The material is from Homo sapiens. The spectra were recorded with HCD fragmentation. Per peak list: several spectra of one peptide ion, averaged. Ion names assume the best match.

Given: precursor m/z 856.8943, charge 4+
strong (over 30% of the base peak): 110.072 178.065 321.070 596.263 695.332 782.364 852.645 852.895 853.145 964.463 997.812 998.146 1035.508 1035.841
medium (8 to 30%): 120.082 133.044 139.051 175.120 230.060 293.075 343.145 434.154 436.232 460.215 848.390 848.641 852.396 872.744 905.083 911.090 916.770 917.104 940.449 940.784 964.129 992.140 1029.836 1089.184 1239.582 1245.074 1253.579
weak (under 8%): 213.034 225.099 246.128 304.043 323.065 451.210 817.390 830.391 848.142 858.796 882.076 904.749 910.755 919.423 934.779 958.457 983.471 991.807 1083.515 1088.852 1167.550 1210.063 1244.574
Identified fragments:
110.072  immonium H
120.082  immonium F
133.044  a1
175.120  y1
225.099  internal-SH
293.075  a2
321.070  b2
434.154  b3
436.232  y4
451.210  y8-H2O²⁺
460.215  y8²⁺
596.263  y5
695.332  y6
782.364  y7
852.396  parent-H2O⁴⁺
852.645  parent-NH3⁴⁺
852.895  parent-NH3⁴⁺+i
853.145  parent-NH3⁴⁺+2i
910.755  b25³⁺
911.090  b25³⁺+i
916.770  y25³⁺
917.104  y25³⁺+i
919.423  y8
940.449  y26³⁺
940.784  y26³⁺+i
964.129  y27³⁺
964.463  y27³⁺+i
997.812  y28³⁺
998.146  y28³⁺+i
1035.508  y29³⁺
1035.841  y29³⁺+i
1088.852  y30³⁺
1089.184  y30³⁺+i
1210.063  b22²⁺
1245.074  b23-NH3²⁺
1253.579  b23²⁺
Assignment: C(+57.02)C(+57.02)ITAAPYRGISC(+57.02)YRGLTGGFGSHSVC(+57.02)GGFR, good, 90%
PTMs: carbamidomethylation on C1, carbamidomethylation on C2, carbamidomethylation on C13 and carbamidomethylation on C27
Elemental formula: C145H222N46O43S4
Theoretical neutral mass: 3423.5482 Da
Share of listed intensity explained: 79%
Order not fixed by the main ion series: P7-G22, G28-F30